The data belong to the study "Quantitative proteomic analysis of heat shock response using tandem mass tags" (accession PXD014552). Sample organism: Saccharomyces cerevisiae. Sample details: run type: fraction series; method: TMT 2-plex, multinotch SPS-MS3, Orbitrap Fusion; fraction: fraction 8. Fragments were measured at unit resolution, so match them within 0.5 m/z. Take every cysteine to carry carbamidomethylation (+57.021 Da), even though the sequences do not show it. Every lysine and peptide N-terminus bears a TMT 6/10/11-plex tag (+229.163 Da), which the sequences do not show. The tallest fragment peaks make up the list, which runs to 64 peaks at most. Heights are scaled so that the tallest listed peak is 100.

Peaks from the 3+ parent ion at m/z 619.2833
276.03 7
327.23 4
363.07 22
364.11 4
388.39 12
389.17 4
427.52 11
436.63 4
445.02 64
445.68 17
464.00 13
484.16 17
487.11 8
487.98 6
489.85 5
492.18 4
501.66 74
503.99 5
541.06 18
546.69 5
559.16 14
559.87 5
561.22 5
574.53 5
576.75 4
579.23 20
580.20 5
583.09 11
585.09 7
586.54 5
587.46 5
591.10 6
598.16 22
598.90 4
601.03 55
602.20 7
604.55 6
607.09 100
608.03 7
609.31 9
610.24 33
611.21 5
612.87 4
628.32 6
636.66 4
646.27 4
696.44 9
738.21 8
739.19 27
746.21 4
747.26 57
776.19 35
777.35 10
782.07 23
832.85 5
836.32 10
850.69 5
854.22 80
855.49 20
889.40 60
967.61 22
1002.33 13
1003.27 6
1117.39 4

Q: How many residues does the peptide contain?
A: The peptide is 14 residues long.

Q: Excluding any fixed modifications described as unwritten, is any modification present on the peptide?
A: No, nothing to report.

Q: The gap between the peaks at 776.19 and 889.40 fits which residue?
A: The distance between the peaks is 113.21, which fits the residue mass of leucine or isoleucine (L/I), 113.08.

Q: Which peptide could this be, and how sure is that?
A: EGACELLDCDTSTR
Estimated probability: 0.99

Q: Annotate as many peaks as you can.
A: 276.03 is y2, 363.07 is y3, 464.00 is y4, 579.23 is y5, 739.19 is y6, 854.22 is y7, 427.52 is y7^2+, 484.16 is y8^2+, 541.06 is y9^2+, 487.11 is b3, 776.19 is b5, 889.40 is b6, 1002.33 is b7, 501.66 is b7^2+, 1117.39 is b8, 559.16 is b8^2+, 747.26 is b11^2+, 561.22 is y5-H2O, 782.07 is b12-H2O^2+, 364.11 is y3 13C, 580.20 is y5 13C, 777.35 is b5 13C, 1003.27 is b7 13C